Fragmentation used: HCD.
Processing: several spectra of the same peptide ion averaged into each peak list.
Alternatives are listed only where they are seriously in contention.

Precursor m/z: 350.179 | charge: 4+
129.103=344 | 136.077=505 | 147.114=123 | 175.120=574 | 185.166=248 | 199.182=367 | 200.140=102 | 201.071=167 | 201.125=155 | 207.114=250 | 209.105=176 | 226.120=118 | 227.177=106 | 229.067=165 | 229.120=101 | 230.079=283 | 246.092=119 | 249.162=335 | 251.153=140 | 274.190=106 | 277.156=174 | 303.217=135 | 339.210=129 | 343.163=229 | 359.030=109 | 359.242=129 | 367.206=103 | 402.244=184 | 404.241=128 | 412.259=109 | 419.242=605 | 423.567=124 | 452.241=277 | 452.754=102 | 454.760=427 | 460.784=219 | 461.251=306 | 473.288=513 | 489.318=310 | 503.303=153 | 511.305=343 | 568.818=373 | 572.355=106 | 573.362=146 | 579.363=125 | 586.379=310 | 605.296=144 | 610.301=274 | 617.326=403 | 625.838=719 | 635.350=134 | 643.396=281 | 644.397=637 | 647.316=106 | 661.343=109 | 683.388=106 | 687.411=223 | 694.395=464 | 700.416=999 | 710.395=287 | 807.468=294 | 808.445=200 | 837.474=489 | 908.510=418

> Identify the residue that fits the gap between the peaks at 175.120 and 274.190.
The residue mass of valine (V) is 99.068, which matches the gap of 99.070.

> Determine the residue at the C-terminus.
Arginine, written R.

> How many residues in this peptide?
12 amino acid residues.

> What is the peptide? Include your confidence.
M[+15.9949]NDIAHNLAQVR
How sure: firm

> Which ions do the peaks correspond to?
y1 175.120, y2 274.190, int(NDI) 343.163, y3 402.244, int(LAQV) 412.259, y7^2+ 419.242, y8^2+ 454.760, y4 473.288, y9^2+ 511.305, y10^2+ 568.818, y5 586.379, y11-NH3^2+ 617.326, y11^2+ 625.838, y6-NH3 683.388, y6 700.416, y7 837.474, y8 908.510

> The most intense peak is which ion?
That peak, m/z 700.416, is y6: the last 6 residues (NLAQVR), charge 1+.

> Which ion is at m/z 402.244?
m/z 402.244 represents y3, namely the last 3 residues (QVR), charge 1+.